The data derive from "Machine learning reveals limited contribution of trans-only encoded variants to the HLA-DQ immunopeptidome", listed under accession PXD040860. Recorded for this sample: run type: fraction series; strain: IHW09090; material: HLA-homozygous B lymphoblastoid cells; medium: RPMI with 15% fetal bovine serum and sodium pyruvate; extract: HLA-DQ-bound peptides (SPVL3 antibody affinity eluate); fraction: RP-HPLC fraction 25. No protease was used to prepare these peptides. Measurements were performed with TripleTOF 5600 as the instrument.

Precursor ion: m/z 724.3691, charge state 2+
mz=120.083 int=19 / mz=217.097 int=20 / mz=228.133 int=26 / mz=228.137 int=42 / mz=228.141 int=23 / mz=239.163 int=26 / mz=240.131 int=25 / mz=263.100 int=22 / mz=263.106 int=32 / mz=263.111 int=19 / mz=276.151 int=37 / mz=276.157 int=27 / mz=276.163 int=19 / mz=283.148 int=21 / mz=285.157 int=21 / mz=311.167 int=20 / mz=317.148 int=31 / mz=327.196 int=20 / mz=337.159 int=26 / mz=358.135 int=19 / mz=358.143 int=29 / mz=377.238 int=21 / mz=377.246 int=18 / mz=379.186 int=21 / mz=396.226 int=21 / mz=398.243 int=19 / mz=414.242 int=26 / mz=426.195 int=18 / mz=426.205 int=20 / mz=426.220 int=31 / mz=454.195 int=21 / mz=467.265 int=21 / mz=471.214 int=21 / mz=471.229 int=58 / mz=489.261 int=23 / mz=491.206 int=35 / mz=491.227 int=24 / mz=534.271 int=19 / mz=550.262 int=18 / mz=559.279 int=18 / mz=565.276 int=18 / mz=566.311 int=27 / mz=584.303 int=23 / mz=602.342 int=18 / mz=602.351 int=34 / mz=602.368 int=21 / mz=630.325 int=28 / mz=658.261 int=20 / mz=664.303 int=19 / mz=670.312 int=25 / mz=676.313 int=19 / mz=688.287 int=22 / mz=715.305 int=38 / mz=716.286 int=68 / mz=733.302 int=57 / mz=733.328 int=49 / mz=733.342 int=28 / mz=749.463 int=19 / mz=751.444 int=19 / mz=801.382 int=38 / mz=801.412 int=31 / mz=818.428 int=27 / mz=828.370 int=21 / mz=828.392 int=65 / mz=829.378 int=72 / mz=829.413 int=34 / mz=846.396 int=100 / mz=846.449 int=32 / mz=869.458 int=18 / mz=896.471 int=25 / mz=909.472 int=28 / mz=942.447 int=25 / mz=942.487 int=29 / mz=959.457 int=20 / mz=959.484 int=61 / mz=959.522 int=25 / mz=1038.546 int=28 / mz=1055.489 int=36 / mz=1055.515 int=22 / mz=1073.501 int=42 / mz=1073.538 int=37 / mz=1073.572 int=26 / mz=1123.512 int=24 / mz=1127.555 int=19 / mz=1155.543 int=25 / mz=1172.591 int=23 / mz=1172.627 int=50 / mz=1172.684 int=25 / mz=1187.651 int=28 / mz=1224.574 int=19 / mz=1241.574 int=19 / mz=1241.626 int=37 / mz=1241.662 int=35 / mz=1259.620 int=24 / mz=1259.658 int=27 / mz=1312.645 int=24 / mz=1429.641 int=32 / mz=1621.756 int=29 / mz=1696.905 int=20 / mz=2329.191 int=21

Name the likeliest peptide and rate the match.
FDIDANGILNVSAV
Confidence: probable

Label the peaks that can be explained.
{"120.08": "Imm-F", "263.10": "b2", "276.16": "y3", "285.16": "internal NGI", "358.14": "internal DANG", "398.24": "internal NGIL", "489.26": "y5", "491.21": "b4", "602.35": "y6", "658.26": "b6-H2O", "676.31": "b6", "715.31": "b7-H2O", "716.29": "b7-NH3", "733.33": "b7", "828.39": "b8-H2O", "829.38": "b8-NH3", "846.40": "b8", "869.46": "y9-NH3", "942.45": "b9-NH3", "959.48": "b9", "1055.52": "b10-H2O", "1073.54": "b10", "1155.54": "b11-NH3", "1172.59": "b11", "1241.63": "b12-H2O", "1259.62": "b12", "1312.65": "b13-H2O"}

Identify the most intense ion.
m/z 846.396 corresponds to b8, i.e. the first 8 residues (FDIDANGI), charge 1+.

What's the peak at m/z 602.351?
m/z: 602.351 | Ion: y6 | Description: the last 6 residues (LNVSAV), charge 1+

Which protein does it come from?
Heat shock cognate 71 kDa protein (HSPA8, P11142), residues 478 to 491.